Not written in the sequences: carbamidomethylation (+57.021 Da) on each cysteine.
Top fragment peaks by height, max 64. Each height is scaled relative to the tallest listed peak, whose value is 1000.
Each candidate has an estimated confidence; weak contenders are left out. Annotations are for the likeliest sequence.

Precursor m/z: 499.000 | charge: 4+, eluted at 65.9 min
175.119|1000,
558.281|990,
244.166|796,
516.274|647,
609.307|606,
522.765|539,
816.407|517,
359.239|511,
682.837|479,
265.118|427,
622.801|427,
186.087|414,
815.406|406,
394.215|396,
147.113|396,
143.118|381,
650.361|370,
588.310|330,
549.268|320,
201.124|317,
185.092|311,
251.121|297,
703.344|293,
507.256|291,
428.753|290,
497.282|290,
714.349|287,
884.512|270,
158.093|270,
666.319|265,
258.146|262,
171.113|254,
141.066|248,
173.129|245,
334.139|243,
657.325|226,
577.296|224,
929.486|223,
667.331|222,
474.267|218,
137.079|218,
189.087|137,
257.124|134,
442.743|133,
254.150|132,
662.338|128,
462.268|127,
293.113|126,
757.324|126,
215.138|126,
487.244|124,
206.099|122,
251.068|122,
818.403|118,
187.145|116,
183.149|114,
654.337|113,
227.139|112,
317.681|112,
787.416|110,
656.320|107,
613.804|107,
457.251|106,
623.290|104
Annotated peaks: y1+ (175.119), y3+ (359.239), y4+ (474.267), y5+ (588.310), y8++ (487.244), y9++ (522.765), y10++ (558.281), y11++ (622.801), y12++ (666.319), b5+ (549.268), y1-NH3+ (158.093), y13-NH3++ (714.349), internal AAN (257.124), internal FAD (334.139)
Best match: SKFADLSEAANRN(deam)NDALR
Confidence: 70%
Runners-up: SKFADLSEAAN(deam)RNNDALR (confidence 25%); SKFADLSEAANRNN(deam)DALR (confidence 5%)

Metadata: The sample was taken from Homo sapiens. Sample details: material: colon mucosa biopsy (sigmoid); clinical group: ulcerative colitis (non-inflamed tissue); method: nanoLC C18, Q Exactive Plus, positive DDA, label-free. The digestion used trypsin. Note that fragmentation was by HCD.